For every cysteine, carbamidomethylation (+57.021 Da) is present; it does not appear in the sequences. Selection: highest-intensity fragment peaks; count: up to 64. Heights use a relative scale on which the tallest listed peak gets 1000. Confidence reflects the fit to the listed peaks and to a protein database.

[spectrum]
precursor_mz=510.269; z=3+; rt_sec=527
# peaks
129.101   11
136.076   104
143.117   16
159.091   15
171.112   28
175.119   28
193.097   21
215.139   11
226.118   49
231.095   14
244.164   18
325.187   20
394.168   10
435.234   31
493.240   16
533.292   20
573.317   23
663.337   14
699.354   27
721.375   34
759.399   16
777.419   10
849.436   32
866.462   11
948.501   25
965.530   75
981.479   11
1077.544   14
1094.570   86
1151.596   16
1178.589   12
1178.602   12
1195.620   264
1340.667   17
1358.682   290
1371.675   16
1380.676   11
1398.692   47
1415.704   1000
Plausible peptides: {"IGYTEVQFRPYR": "99%"}
Chemical formula: C71H105N19O19
Share of listed intensity explained: 86%
Backbone bonds with an ion: 7 of 11
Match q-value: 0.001
Residues whose order the peaks leave open: T4-E5, Q7-R9, P10-Y11
Assigned peaks: 1415.70 y11 | 1358.68 y10 | 1195.62 y9 | 136.08 imm Y | 1094.57 b9 | 965.53 y7 | 721.38 y5-NH3 | 849.44 y6-NH3 | 435.23 y3 | 175.12 y1 | 171.11 b2 | 699.35 y11-H2O^2 | 948.50 y7-NH3 | 1340.67 y10-H2O | 143.12 a2 | 1077.54 b9-NH3 | 663.34 b6 | 231.10 internal TE | 1178.59 y9-NH3 | 866.46 y6

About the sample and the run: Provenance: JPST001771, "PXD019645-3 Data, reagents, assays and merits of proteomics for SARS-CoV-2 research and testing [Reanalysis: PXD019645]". Conditions of this sample: material: cells. The peptides come from proteins digested with trypsin. Measurements were performed with Orbitrap Fusion Lumos as the instrument.